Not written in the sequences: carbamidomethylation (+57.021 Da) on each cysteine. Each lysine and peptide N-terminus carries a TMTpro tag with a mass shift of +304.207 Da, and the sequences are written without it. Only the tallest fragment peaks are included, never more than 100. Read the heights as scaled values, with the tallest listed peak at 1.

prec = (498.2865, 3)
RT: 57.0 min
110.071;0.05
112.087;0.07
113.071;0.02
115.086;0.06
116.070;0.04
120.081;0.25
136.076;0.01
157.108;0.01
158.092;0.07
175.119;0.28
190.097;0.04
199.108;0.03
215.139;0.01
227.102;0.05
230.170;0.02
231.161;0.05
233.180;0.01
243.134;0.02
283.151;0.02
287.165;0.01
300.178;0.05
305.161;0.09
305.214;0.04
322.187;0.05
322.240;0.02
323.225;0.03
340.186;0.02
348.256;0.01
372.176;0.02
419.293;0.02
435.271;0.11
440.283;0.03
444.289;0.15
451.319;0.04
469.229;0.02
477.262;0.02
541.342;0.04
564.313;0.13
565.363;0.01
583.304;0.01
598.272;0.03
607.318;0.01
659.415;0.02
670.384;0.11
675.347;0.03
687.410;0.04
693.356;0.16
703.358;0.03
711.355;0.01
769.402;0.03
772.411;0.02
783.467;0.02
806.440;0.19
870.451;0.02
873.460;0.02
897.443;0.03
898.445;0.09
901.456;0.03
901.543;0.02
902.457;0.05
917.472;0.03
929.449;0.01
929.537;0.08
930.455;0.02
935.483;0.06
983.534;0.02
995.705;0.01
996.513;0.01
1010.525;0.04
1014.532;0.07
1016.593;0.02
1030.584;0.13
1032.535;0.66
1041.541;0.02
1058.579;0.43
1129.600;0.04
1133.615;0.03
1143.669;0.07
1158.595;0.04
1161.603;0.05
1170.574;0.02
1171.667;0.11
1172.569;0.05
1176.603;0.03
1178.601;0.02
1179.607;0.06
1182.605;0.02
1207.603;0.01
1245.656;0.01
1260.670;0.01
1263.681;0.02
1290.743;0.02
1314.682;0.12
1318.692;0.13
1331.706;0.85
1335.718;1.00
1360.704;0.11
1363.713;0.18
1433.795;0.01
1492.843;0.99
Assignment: RPELEEIFR
Confidence: secure
Formula: C61[13C]7H110N16[15N]2O19
Error: +0.4 ppm
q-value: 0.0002
Neutral mass: 1491.838 Da
Order not fixed by the main ion series: none
Identified fragments: 112.087 [imm. R-NH3], 120.081 [imm. F], 157.108 [y1-H2O], 158.092 [y1-NH3], 175.119 [y1], 231.161 [b1(2+)], 305.161 [y2-NH3], 305.214 [intact tag], 322.187 [y2], 340.186 [PEL internal], 372.176 [ELE internal], 435.271 [y3], 469.229 [PELE internal], 541.342 [b2-NH3], 564.313 [y4], 598.272 [PELEE internal], 659.415 [a3], 670.384 [b3-NH3], 675.347 [y5-H2O], 687.410 [b3], 693.356 [y5], 711.355 [PELEEI internal], 783.467 [b4-NH3], 806.440 [y6], 901.543 [a5], 917.472 [y7-H2O], 929.537 [b5], 935.483 [y7], 1014.532 [y8-H2O], 1030.584 [a6], 1032.535 [y8], 1058.579 [b6], 1143.669 [a7], 1171.667 [b7], 1492.843 [precursor]

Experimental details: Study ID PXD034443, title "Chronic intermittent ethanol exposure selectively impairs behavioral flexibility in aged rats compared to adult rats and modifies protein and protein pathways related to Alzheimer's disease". Sample from Rattus norvegicus. Sample details: material: hippocampus; time: aged (70 weeks old at start); tmt mix: ethanol gavage and water gavage rats; fraction: 23. Digestion protease: trypsin. These spectra were measured on Q Exactive HF.